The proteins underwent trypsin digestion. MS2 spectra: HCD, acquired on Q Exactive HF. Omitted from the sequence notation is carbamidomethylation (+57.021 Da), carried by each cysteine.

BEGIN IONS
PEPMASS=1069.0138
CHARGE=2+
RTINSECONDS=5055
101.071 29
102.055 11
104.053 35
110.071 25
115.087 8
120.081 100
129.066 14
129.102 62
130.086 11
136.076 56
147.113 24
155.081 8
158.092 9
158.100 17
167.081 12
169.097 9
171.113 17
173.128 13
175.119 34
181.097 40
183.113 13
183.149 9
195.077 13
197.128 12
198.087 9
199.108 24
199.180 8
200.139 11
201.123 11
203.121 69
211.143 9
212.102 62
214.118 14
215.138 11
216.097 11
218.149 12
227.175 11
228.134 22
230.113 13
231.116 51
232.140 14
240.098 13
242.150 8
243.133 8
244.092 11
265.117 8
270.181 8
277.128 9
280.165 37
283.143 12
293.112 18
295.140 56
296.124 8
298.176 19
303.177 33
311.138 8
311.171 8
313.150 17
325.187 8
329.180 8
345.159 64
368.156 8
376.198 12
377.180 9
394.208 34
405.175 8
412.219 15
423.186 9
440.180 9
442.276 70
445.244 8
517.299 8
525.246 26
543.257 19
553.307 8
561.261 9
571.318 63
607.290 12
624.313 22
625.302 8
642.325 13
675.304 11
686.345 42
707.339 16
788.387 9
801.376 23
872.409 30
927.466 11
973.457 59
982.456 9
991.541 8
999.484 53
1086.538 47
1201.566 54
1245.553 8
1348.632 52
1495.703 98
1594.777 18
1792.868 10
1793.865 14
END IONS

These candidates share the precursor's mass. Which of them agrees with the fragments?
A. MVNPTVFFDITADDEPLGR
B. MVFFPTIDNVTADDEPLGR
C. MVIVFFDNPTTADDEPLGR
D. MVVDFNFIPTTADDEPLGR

A; MVNPTVFFDITADDEPLGR. For the b and y ions, the match counts are 18 for A, 10 for B, 10 for C and 9 for D.

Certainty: very high
Annotation:
120.081	F immonium
1495.703	y13
442.276	y4
203.121	a2
345.159	b3
571.318	y5
212.102	int NP
973.457	y9
295.140	int NPT-H2O
1201.566	y11
1348.632	y12
231.116	b2
1086.538	y10
686.345	y6
181.097	int PT-H2O
280.165	int PTV-H2O
104.053	M immonium
175.119	y1
872.409	y8
525.246	b5-H2O
199.108	int PT
801.376	y7
624.313	b6-H2O
543.257	b5
298.176	int PTV
1594.777	y14
171.113	int LG
313.150	int NPT
707.339	int PTVFFD
412.219	int VNPT
214.118	int VN
232.140	y2
1793.865	y16 isotope
183.113	int TV-H2O
642.325	b6
173.128	int TV-CO
197.128	int IT-H2O
102.055	E immonium
201.123	int TV
215.138	int IT
1792.868	y16
158.092	y1-NH3
183.149	int PL-CO
211.143	int PL
553.307	y5-H2O
625.302	b6-NH3
445.244	int PTVF
311.171	int VNP